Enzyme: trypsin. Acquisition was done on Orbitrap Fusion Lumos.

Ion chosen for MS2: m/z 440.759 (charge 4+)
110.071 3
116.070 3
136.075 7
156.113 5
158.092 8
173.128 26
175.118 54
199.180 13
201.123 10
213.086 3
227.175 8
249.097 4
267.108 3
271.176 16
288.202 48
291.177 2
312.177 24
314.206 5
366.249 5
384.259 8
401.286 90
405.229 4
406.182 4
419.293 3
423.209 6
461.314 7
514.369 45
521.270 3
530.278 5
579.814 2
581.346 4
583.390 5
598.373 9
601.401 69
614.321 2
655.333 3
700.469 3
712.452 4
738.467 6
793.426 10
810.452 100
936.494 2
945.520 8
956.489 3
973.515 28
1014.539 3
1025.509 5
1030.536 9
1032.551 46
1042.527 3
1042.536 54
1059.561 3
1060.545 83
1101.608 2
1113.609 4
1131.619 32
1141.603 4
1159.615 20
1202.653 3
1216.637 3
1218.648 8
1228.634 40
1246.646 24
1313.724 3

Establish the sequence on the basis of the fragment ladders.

Neutral precursor mass: 1759.007 Da, from m/z 440.759 at charge 4+.

Start at 19.018 (water plus a proton) and follow the y series from the C-terminus:
y1 175.118: +156.100 = R
y2 288.202: +113.084 = L/I
y3 401.286: +113.084 = L/I
y4 514.369: +113.083 = L/I
y5 601.401: +87.032 = S
y6 700.469: +99.068 = V
How far from the last y ion to MH+? 1059.55 = an unresolved gap

b ladder (N-terminus first), start = proton (1.007):
b1 461.314: +460.307 = R with the terminal +304.21
b2 598.373: +137.059 = H
b4 810.452: +212.079 = perhaps D + P (order unknown)
b5 973.515: +163.063 = Y
b6 1060.545: +87.030 = S
b7 1159.615: +99.070 = V
b8 1246.646: +87.031 = S

Together the steps give (tmtpro)-RH[212.079]YSVSLLLR, with each open stretch written as its mass. Read L as L or I.

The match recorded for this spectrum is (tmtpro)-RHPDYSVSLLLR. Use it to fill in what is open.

The gap of 212.079 is PD, calculated 212.080.
Calculated mass 1759.007 Da; observed 1759.007 Da.

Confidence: 99%
Assignments: 175.118 y_1; 288.202 y_2; 401.286 y_3; 514.369 y_4; 601.401 y_5; 700.469 y_6; 461.314 b_1; 598.373 b_2; 810.452 b_4; 973.515 b_5; 1060.545 b_6; 1159.615 b_7; 1246.646 b_8; 158.092 y_1-NH3; 271.176 y_2-NH3; 384.259 y_3-NH3; 583.390 y_5-H2O; 581.346 b_2-NH3; 291.177 b_2-NH3²⁺; 793.426 b_4-NH3; 956.489 b_5-NH3; 1042.536 b_6-H2O; 1141.603 b_7-H2O; 1228.634 b_8-H2O; 945.520 a_5; 1032.551 a_6; 1131.619 a_7; 1218.648 a_8; 173.128 int SL-CO; 199.180 int LL-CO; 201.123 int SL; 213.086 int PD; 227.175 int LL; 314.206 int SLL; 110.071 immonium H; 136.075 immonium Y